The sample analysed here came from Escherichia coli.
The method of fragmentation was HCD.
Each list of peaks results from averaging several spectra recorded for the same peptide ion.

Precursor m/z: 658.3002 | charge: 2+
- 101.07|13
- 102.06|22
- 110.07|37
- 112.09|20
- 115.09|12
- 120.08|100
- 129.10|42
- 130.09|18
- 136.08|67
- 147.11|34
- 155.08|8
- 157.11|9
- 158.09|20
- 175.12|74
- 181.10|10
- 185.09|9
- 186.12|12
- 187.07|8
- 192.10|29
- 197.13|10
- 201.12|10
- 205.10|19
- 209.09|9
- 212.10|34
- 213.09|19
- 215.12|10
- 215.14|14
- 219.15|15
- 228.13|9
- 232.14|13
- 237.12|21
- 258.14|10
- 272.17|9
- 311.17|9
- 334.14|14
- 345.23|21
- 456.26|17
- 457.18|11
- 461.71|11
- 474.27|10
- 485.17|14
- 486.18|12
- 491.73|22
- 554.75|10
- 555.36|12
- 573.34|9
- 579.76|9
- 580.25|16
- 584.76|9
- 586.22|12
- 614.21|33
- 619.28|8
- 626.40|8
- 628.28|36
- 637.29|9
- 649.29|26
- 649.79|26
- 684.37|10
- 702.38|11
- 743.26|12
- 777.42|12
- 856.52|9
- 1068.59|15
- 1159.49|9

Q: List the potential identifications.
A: FGEIEEVELGR and a potassium ion in place of a proton (+37.956 Da), position not fixed by the fragments, probability 99%

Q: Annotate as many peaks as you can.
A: 102.06 -> imm(E); 112.09 -> imm(R-NH3); 120.08 -> imm(F); 157.11 -> y1-H2O; 158.09 -> y1-NH3; 175.12 -> y1; 205.10 -> b2; 215.12 -> y2-NH3; 232.14 -> y2; 334.14 -> b3; 345.23 -> y3; 456.26 -> y4-H2O; 474.27 -> y4; 491.73 -> y8²⁺; 573.34 -> y5; 584.76 -> y10²⁺; 614.21 -> b5; 649.29 -> prec-H2O²⁺; 649.79 -> prec-NH3²⁺; 684.37 -> y6-H2O; 702.38 -> y6; 743.26 -> b6

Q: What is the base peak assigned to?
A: The signal at m/z 120.08 is annotated imm(F): the immonium ion of phenylalanine.

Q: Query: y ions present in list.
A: y1, y2, y3, y4, y5, y6, y8 and y10.